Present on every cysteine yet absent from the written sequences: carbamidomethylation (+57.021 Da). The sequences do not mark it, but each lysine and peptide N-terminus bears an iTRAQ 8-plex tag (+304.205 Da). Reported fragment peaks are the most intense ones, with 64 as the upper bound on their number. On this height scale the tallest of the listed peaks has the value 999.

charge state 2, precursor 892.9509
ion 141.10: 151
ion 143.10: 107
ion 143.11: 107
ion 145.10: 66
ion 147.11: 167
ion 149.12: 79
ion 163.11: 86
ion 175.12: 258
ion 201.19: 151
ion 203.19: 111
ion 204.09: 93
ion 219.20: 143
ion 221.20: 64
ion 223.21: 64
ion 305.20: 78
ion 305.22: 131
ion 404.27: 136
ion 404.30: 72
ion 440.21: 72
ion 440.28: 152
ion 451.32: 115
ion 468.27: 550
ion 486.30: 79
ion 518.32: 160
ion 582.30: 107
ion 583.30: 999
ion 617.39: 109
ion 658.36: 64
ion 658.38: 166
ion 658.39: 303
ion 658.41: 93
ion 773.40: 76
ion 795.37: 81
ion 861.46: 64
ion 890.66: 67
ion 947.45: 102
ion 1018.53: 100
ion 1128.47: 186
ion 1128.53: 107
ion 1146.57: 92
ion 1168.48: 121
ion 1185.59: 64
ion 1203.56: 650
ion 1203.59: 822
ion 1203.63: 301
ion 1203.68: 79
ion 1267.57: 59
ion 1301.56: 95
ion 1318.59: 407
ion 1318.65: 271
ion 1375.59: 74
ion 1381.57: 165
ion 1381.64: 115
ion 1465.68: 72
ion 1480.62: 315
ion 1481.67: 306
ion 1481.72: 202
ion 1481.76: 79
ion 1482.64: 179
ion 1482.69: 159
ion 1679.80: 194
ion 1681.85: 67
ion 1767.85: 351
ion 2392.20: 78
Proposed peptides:
1. YNGQASSDIQLER	near certain, 99%
PTMs: only the fixed ones; Monoisotopic mass: 1783.9007 Da; Error: -7.6 ppm; Backbone bonds with an ion: 6 of 12; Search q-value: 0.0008; Observed mass: 1783.887 Da
Peak annotations:
ion 141.10: 151 (?)
ion 143.10: 107 (?)
ion 143.11: 107 (?)
ion 145.10: 66 (?)
ion 147.11: 167 (?)
ion 149.12: 79 (?)
ion 163.11: 86 (?)
ion 175.12: 258 (?)
ion 201.19: 151 (?)
ion 203.19: 111 (?)
ion 204.09: 93 (?)
ion 219.20: 143 (?)
ion 221.20: 64 (?)
ion 223.21: 64 (?)
ion 305.20: 78 (?)
ion 305.22: 131 (?)
ion 404.27: 136 (?)
ion 404.30: 72 (?)
ion 440.21: 72 (?)
ion 440.28: 152 (a1)
ion 451.32: 115 (?)
ion 468.27: 550 (b1)
ion 486.30: 79 (?)
ion 518.32: 160 (?)
ion 582.30: 107 (?)
ion 583.30: 999 (?)
ion 617.39: 109 (?)
ion 658.36: 64 (?)
ion 658.38: 166 (?)
ion 658.39: 303 (y5)
ion 658.41: 93 (?)
ion 773.40: 76 (?)
ion 795.37: 81 (?)
ion 861.46: 64 (?)
ion 890.66: 67 (?)
ion 947.45: 102 (?)
ion 1018.53: 100 (y9)
ion 1128.47: 186 (?)
ion 1128.53: 107 (?)
ion 1146.57: 92 (y10)
ion 1168.48: 121 (?)
ion 1185.59: 64 (y11-H2O)
ion 1203.56: 650 (?)
ion 1203.59: 822 (y11)
ion 1203.63: 301 (?)
ion 1203.68: 79 (?)
ion 1267.57: 59 (?)
ion 1301.56: 95 (?)
ion 1318.59: 407 (?)
ion 1318.65: 271 (?)
ion 1375.59: 74 (?)
ion 1381.57: 165 (?)
ion 1381.64: 115 (?)
ion 1465.68: 72 (?)
ion 1480.62: 315 (?)
ion 1481.67: 306 (?)
ion 1481.72: 202 (?)
ion 1481.76: 79 (b11)
ion 1482.64: 179 (?)
ion 1482.69: 159 (?)
ion 1679.80: 194 (?)
ion 1681.85: 67 (?)
ion 1767.85: 351 (?)
ion 2392.20: 78 (?)

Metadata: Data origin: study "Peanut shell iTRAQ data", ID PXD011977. Sample origin: Arachis hypogaea. Experimental condition: run type: fraction series; material: shell; extract: high-pH reversed-phase peptide fraction; itraq channels: mixed treatment conditions. Enzyme: trypsin. The experiment used TripleTOF 5600 as its mass spectrometer.